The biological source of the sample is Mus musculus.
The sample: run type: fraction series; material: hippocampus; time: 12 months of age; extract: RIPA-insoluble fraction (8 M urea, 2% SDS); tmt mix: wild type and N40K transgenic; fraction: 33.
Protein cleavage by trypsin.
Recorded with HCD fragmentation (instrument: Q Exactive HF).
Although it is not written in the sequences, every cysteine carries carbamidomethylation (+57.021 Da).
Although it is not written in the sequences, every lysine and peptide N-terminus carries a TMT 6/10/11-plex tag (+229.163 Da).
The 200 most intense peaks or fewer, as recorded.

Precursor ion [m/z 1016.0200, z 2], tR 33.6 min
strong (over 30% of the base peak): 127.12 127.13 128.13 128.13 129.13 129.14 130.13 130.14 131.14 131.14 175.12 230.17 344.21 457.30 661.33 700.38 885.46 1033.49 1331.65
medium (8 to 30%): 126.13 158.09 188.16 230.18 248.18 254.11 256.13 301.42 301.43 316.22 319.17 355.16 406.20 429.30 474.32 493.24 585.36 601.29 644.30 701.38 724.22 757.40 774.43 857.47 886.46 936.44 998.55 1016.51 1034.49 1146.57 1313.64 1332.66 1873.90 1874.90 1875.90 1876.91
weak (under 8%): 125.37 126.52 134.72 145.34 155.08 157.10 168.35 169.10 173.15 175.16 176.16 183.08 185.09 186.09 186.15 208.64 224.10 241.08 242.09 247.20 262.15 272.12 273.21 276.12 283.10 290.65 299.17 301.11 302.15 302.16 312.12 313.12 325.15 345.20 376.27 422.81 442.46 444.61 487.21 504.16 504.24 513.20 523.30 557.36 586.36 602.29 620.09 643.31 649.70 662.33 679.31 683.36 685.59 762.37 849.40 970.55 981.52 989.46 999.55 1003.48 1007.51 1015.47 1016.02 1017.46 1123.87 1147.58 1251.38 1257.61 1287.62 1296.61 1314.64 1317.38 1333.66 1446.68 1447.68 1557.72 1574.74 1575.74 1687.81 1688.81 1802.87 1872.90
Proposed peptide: NLQN[+0.9840]GQLPSSTPASSGSR [very strong]
Elemental formula: C80[13C]4H140N25[15N]O32
Theoretical neutral mass: 2030.0232 Da
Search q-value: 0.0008
Protein's organism: Mus musculus
Order not shown by the fragments: P12-A13
Fragment annotation: 175.12 y1, 262.15 y2, 319.17 y3, 406.20 y4, 493.24 y5, 661.33 y7, 762.37 y8, 849.40 y9, 936.44 y10, 1033.49 y11, 1146.57 y12, 1331.65 y14, 1446.68 y15, 1574.74 y16, 1687.81 y17, 344.21 b1, 457.30 b2, 585.36 b3, 700.38 b4, 757.40 b5, 885.46 b6, 998.55 b7, 158.09 y1-NH3, 302.15 y3-NH3, 643.31 y7-H2O, 644.30 y7-NH3, 1257.61 y13-NH3, 1313.64 y14-H2O, 1557.72 y16-NH3, 683.36 b4-NH3, 981.52 b7-NH3, 316.22 a1, 429.30 a2, 557.36 a3, 857.47 a6, 970.55 a7, 1007.51 p-NH3(2+), 1016.02 p(2+), 157.10 internal PS-CO, 169.10 internal PA, 185.09 internal PS, 186.09 internal GQ, 254.11 internal PSS-H2O, 256.13 internal PAS, 272.12 internal PSS, 276.12 internal SST, 299.17 internal GQL, 301.11 internal QN[+0.9840]G, 487.21 internal PASSGS, 230.17 cleaved tag, 126.13 reporter, 127.12 reporter, 127.13 reporter, 128.13 reporter, 128.13 reporter, 129.13 reporter, 129.14 reporter, 130.13 reporter, 130.14 reporter, 131.14 reporter, 131.14 reporter, 586.36 b3 13C, 662.33 y7 13C, 701.38 b4 13C, 886.46 b6 13C, 999.55 b7 13C, 1016.51 p(2+) 13C, 1034.49 y11 13C, 1147.58 y12 13C, 1314.64 y14-H2O 13C, 1332.66 y14 13C, 1333.66 y14 13C2, 1447.68 y15 13C, 1575.74 y16 13C, 1688.81 y17 13C